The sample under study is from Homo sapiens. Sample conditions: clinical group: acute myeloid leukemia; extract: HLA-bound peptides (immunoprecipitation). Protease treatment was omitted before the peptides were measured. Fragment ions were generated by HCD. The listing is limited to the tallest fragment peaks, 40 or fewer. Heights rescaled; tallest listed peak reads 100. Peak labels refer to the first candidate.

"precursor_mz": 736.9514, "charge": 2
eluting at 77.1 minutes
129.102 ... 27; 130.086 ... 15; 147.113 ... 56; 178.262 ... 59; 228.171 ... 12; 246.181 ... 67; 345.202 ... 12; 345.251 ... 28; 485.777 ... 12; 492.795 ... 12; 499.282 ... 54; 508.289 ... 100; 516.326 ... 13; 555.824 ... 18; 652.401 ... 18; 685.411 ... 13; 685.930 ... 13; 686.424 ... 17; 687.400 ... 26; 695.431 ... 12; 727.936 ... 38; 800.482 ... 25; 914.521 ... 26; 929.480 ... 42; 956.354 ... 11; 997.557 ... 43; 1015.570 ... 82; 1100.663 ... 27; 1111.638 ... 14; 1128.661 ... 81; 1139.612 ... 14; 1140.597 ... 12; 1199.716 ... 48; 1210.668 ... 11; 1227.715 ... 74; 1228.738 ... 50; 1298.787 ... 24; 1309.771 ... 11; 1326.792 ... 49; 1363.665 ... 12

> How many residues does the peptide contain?
13 residues long.

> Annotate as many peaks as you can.
147.11 [y1], 246.18 [y2], 345.25 [y3], 516.33 [b4], 687.40 [b6], 800.48 [b7], 914.52 [b8], 1015.57 [b9], 508.29 [b9++], 1128.66 [b10], 1227.72 [b11], 1326.79 [b12], 129.10 [y1-H2O], 130.09 [y1-NH3], 228.17 [y2-H2O], 1199.72 [y11-H2O], 1298.79 [y12-H2O], 997.56 [b9-H2O], 499.28 [b9-H2O++], 1111.64 [b10-NH3], 555.82 [b10-H2O++], 1309.77 [b12-NH3], 1100.66 [a10]

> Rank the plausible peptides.
RVFIGNLNTLVVK [high]

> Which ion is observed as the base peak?
Assignment for m/z 508.289: b9++, i.e. the first 9 residues (RVFIGNLNT), charge 2+.

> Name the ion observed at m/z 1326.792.
The identity of the m/z 1326.792 peak is b12: the first 12 residues (RVFIGNLNTLVV), charge 1+.